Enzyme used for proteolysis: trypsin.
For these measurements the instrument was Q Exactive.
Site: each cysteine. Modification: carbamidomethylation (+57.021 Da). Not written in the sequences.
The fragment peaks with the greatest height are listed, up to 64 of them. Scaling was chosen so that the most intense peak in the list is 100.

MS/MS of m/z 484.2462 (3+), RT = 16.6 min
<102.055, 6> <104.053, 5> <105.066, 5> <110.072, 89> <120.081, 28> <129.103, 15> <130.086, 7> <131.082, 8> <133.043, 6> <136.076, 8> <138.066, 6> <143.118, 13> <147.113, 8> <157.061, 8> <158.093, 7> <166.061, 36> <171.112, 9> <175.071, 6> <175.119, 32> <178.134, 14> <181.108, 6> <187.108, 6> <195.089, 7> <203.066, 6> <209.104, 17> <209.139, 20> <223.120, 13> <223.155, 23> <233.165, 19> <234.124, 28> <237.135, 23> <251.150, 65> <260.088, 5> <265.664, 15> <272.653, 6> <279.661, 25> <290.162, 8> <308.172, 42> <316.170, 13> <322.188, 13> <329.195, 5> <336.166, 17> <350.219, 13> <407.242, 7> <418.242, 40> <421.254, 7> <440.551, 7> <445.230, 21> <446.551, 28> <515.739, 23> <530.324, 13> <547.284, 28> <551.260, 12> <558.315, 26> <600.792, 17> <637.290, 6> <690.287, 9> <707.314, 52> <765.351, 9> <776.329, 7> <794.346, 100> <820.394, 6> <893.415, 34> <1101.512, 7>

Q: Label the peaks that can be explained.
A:
175.119	y1 +R
418.242	y4 +GSV
547.284	y5 +E
707.314	y6 +C
794.346	y7 +S
893.415	y8 +V
515.739	y9^2+ +H
1101.512	y10 +A
551.260	y10^2+
600.792	y11^2+ +V
446.551	y12^3+ +H
251.150	b2 +LH
350.219	b3 +V
421.254	b4 +A
558.315	b5 +H
279.661	b5^2+
329.195	b6^2+ +V
158.093	y1-NH3
690.287	y6-NH3
776.329	y7-H2O
223.155	a2
530.324	a5
143.118	internal-VA-CO
171.112	internal-VA
181.108	internal-AH-CO
187.108	internal-VS
209.104	internal-AH
209.139	internal-HV-CO
237.135	internal-HV
308.172	internal-HVA
407.242	internal-VAHV
445.230	internal-HVAH
102.055	imm E
110.072	imm H
133.043	imm C(cam)

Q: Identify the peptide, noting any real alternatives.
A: LHVAHVSCEGSVR - 0.99